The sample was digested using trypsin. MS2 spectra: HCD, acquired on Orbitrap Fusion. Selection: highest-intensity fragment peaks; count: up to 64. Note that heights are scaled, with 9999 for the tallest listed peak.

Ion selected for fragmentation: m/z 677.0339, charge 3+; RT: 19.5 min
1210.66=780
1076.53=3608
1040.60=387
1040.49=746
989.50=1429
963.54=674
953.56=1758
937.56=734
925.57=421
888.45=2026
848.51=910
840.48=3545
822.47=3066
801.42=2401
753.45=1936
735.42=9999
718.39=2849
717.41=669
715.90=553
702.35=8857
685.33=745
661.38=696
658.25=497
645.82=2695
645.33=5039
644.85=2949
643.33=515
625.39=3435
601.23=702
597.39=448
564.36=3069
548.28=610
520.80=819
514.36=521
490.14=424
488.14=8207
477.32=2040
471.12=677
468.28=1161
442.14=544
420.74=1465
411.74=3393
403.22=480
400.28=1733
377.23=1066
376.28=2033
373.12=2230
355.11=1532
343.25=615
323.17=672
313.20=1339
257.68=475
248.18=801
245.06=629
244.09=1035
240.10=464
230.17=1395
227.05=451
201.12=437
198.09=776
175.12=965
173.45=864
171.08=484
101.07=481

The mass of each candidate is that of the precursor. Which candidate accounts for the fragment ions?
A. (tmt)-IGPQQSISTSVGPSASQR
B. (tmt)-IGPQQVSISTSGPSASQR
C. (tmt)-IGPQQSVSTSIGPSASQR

Option A.

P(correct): 99%
Peaks accounted for:
- 101.07: immonium Q
- 175.12: y1+
- 201.12: int(SI)
- 230.17: tag ion
- 323.17: y6++
- 343.25: b1+
- 400.28: b2+
- 548.28: y5+
- 597.39: a4+
- 625.39: b4+
- 645.33: y6+
- 685.33: y7-NH3+
- 702.35: y7+
- 753.45: b5+
- 801.42: y8+
- 822.47: b6-H2O+
- 840.48: b6+
- 888.45: y9+
- 925.57: a7+
- 953.56: b7+
- 989.50: y10+
- 1040.60: b8+
- 1076.53: y11+
- 1210.66: b10-H2O+